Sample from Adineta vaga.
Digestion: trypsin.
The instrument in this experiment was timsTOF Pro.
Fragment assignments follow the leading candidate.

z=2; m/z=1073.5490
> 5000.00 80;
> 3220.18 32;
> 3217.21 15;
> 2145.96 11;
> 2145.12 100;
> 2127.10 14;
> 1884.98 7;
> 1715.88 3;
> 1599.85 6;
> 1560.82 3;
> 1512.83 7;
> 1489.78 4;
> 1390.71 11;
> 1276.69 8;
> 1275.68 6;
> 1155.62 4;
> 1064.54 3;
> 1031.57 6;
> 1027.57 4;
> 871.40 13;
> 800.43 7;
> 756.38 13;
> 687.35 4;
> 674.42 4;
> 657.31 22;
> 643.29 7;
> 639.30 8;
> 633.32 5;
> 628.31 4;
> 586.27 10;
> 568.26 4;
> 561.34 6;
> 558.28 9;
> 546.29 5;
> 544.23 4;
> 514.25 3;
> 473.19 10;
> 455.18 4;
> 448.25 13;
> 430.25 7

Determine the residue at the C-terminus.
R (arginine).

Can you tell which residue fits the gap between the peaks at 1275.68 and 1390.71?
It works out to 115.03, which fits aspartate (D) (residue mass 115.03).

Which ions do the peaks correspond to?
| m/z | ion |
|---|---|
| 448.25 | y4 |
| 455.18 | b4-H2O |
| 473.19 | b4 |
| 561.34 | y5 |
| 568.26 | b5-H2O |
| 586.27 | b5 |
| 639.30 | b6-H2O |
| 657.31 | b6 |
| 674.42 | y6 |
| 687.35 | y12-NH3^2 |
| 756.38 | b7 |
| 871.40 | b8 |
| 1031.57 | y9 |
| 1064.54 | precursor-H2O^2 |
| 1275.68 | y11 |
| 1276.69 | y11 M+1 |
| 1390.71 | y12 |
| 1489.78 | y13 |
| 1560.82 | y14 |

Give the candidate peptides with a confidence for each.
EIDDLAVDPFGNWLISVSR - 99%
Probably co-isolated: FLGLDSPFLQQVLQEPWK, charge 2, m/z 1073.08; its peaks: y3 430.25, b5 546.29, b6 633.32, y6 800.43, y9 1155.62, y12 1512.83, y13 1599.85, y16 1884.98